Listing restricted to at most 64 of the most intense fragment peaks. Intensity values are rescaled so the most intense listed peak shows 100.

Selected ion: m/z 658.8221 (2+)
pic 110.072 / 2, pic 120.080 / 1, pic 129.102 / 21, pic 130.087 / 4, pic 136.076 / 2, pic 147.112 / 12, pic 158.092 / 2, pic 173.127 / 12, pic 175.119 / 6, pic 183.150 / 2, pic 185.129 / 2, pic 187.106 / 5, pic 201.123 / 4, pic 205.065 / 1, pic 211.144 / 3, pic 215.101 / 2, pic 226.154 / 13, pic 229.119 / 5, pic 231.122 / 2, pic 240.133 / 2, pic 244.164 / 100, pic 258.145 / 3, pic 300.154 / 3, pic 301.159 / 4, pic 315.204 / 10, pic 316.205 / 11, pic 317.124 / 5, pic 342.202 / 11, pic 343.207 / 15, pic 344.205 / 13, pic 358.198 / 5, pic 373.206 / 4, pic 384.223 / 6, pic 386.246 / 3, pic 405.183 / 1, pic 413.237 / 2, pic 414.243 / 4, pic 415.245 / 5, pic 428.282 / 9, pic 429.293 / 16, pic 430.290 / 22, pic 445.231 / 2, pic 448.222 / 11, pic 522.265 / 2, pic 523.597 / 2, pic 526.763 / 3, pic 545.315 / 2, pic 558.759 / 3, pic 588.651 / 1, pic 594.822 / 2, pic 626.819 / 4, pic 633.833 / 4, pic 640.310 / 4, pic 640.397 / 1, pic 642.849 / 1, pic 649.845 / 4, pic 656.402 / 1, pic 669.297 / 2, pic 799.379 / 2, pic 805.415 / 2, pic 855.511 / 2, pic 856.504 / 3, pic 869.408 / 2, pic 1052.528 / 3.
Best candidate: SIGM[+15.9949]IDHVPGM[+15.9949]K
Est. probability: 90%
Also possible: none
Modified residues: oxidation on M4 and oxidation on M11
Precursor error: +2.4 ppm
Matched intensity: 23%
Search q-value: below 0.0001
Protein: Thiamine thiazole synthase, chloroplastic (THI1, Q38814)
Protein positions: 247-258
Residues the ladder does not order: S1-I2, D6-V8, P9-M11
Peak labels:
y1: 147.112
y4: 448.222
y7: 799.379
y10(2+): 558.759
b2: 201.123
b3: 258.145
b4: 405.183
b8: 869.408
y1-H2O: 129.102
y1-NH3: 130.087
y4-CH4SO: 384.223
y10-CH4SO(2+): 526.763
b3-H2O: 240.133
b8-CH4SO: 805.415
a2: 173.127
precursor-CH4SO(2+): 626.819
imm. H: 110.072

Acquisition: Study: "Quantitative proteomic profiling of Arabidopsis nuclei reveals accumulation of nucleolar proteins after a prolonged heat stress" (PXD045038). Sample source (organism): Arabidopsis thaliana. Conditions of this sample: strain: Col-0; material: seedling nuclei; time: 15-day-old seedlings; medium: MS medium with 1% sucrose; extract: nuclear protein extract. The proteins underwent trypsin digestion. These spectra were measured on Q Exactive Plus.